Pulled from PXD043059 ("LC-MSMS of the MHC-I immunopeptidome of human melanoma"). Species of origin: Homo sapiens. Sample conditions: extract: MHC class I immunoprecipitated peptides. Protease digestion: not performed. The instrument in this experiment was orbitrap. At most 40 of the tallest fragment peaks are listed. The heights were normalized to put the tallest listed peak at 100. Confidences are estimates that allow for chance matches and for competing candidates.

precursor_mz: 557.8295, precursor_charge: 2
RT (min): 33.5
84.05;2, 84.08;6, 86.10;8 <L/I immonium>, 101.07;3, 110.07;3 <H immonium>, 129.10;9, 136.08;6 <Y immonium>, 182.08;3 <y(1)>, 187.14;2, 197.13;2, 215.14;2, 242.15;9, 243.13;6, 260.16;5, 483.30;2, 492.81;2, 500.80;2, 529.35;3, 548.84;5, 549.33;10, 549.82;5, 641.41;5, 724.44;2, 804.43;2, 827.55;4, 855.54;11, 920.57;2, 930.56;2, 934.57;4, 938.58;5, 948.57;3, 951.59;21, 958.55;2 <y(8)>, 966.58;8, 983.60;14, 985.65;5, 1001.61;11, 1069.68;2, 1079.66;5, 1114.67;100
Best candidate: RVLHAISRY - good
Elemental formula: C50H83N17O12 | Measured neutral mass: 1113.644 Da
Looks chimeric with: EVRKKTLQL (2+, m/z 557.85): y(2) 260.16, b(5) 641.41, b(7) 855.54, b(8) 983.60, y(8) 985.65